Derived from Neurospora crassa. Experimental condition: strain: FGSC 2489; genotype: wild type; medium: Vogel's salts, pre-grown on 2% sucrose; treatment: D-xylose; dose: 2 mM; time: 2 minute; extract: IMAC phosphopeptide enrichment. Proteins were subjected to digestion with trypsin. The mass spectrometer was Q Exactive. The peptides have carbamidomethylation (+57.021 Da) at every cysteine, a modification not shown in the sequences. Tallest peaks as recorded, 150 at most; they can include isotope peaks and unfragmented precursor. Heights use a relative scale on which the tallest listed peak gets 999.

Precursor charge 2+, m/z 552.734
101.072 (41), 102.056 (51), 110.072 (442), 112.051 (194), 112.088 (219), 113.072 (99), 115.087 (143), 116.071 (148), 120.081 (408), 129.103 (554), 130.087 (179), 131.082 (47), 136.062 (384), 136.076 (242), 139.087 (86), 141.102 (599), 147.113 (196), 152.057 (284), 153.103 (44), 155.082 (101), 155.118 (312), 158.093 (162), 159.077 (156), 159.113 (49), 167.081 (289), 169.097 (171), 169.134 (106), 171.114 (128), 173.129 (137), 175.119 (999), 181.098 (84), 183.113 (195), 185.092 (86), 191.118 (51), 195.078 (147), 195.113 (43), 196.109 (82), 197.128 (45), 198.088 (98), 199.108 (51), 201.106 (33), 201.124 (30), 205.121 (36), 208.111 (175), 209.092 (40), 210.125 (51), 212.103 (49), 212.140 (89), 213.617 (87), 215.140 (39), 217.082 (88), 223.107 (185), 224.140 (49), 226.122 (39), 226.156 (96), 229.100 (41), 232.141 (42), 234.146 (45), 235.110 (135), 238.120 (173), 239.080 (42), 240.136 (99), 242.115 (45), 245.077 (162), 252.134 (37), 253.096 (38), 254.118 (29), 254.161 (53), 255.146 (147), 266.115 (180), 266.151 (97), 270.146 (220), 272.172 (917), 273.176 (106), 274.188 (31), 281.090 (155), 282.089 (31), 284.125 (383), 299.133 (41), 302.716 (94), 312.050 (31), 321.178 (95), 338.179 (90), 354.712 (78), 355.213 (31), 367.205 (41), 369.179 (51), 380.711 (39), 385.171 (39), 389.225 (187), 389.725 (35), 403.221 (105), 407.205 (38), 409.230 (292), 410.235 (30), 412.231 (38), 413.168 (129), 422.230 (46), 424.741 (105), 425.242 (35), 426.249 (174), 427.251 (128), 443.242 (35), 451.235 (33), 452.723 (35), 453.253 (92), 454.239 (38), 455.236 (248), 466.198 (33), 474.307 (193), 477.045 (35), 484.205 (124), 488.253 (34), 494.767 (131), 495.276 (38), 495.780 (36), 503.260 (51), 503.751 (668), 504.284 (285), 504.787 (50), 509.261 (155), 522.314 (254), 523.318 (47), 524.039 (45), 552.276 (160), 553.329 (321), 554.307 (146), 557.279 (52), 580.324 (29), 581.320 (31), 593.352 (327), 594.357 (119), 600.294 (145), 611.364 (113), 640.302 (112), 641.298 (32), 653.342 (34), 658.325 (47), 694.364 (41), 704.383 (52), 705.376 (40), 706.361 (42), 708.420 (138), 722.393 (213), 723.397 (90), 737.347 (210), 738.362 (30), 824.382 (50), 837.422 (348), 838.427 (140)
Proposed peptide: S(ph)LSPMSTSSK
Assignment confidence: 0.90
Calculated monoisotopic mass: 1103.4570 Da
Backbone bonds with an ion: 8 of 9
Protein match: Ulp1 protease (NCU00734, Q7SEE4)
Residues the ladder does not order: S1-L2
Marked peaks: 503.751 precursor-H3PO4^2, 129.103 y1-H2O, 270.146 b3-H3PO4, 737.347 y7, 147.113 y1, 183.113 b2-H3PO4, 130.087 y1-NH3, 509.261 y5, 281.090 b2, 640.302 y6, 321.178 y3, 369.179 y7^2, 824.382 y8, 422.230 y4, 234.146 y2, 367.205 b4-H3PO4, 253.096 a2